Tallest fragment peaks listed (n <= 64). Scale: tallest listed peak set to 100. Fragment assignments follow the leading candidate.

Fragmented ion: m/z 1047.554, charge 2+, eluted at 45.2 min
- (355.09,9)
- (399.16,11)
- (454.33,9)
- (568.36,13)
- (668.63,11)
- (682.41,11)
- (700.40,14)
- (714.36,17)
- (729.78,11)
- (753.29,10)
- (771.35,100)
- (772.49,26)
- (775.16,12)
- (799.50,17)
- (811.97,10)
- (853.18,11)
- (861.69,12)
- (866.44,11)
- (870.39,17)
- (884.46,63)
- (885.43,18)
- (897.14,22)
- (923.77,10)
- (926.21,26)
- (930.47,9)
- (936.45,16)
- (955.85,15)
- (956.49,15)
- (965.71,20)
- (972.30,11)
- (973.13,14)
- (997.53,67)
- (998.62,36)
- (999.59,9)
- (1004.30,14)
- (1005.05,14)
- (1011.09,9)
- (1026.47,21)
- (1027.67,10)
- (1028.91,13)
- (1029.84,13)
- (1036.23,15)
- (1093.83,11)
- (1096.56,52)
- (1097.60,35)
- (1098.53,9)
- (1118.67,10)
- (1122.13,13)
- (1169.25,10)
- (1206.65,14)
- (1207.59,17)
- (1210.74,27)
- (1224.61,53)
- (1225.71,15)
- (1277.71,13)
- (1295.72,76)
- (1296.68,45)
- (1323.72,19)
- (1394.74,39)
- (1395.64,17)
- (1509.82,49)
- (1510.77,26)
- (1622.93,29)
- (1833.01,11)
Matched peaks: 399.16 is y3 +HDK, 714.36 is y6 +SLD, 771.35 is y7 +G, 884.46 is y8 +L, 997.53 is y9 +L, 1096.56 is y10 +V, 1224.61 is y11 +Q, 1295.72 is y12 +A, 1394.74 is y13 +V, 1509.82 is y14 +D, 1622.93 is y15 +L, 811.97 is y15++, 861.69 is y16++ +V, 926.21 is y17++ +E, 1004.30 is y19++ +GV, 700.40 is b7, 799.50 is b8 +V, 870.39 is b9 +A, 1210.74 is b12 +QVL, 1323.72 is b13 +L, 1833.01 is b18, 753.29 is y7-H2O, 866.44 is y8-H2O, 1206.65 is y11-H2O, 1277.71 is y12-H2O, 355.09 is b4-H2O, 454.33 is b5-H2O, 568.36 is b6-NH3, 682.41 is b7-H2O, 772.49 is y7 isotope, 885.43 is y8 isotope, 1225.71 is y11 isotope, 1296.68 is y12 isotope, 1395.64 is y13 isotope, 1510.77 is y14 isotope
Potential peptides:
- SGVEVLDVAQVLLGSLDHDK 0.99
Modified residues: none
Calculated monoisotopic mass: 2093.1004 Da
Backbone bonds with an ion: 15 of 19
Observed mass: 2093.093 Da
Residues the ladder does not order: G2-V3, S15-D17, D19-K20

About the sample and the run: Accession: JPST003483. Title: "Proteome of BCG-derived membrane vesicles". The origin of the sample is Mycobacterium tuberculosis variant bovis BCG. Experimental condition: strain: BCG; material: membrane vesicles; extract: SDS-PAGE in-gel tryptic digest. The digestion used trypsin. The spectra were recorded on LTQ Orbitrap Velos Pro. Low-resolution MS/MS; allow 0.5 m/z on fragment masses.